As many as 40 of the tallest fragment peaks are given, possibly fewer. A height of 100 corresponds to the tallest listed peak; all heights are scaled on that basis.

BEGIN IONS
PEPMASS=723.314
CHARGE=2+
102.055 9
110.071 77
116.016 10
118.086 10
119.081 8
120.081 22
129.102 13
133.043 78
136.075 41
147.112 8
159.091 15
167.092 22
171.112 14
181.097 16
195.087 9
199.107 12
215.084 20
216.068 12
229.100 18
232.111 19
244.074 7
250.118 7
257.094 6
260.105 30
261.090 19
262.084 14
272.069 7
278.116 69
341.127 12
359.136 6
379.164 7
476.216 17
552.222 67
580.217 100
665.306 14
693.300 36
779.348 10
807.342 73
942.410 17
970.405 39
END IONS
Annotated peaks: {"y_1": 118.086, "y_2": 278.116, "y_3": 379.164, "y_4": 476.216, "b_2": 257.094, "b_5": 580.217, "b_6": 693.300, "b_7": 807.342, "b_8": 970.405, "y_2-18": 260.105, "a_1": 116.016, "a_2": 229.100, "a_5": 552.222, "a_6": 665.306, "a_7": 779.348, "a_8": 942.410, "int GH-28": 167.092, "int PT-28": 171.112, "int PT-18": 181.097, "int GH": 195.087, "int PT": 199.107, "int TC[+57.0215]-18": 244.074, "int TC[+57.0215]": 262.084, "int PTC[+57.0215]-18": 341.127, "int PTC[+57.0215]": 359.136, "imm E": 102.055, "imm H": 110.071, "imm C(cam)": 133.043, "imm Y": 136.075}
Peptide: C[+39.9949]IEGHINYPTC[+57.0215]V
How sure: 0.75
Other possibilities: other, probability 0.25
Observed mass: 1444.613 Da

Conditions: Sample species: Rattus norvegicus. The sample: method: nanoLC-MS/MS, data-dependent acquisition, label-free. The protease here was trypsin.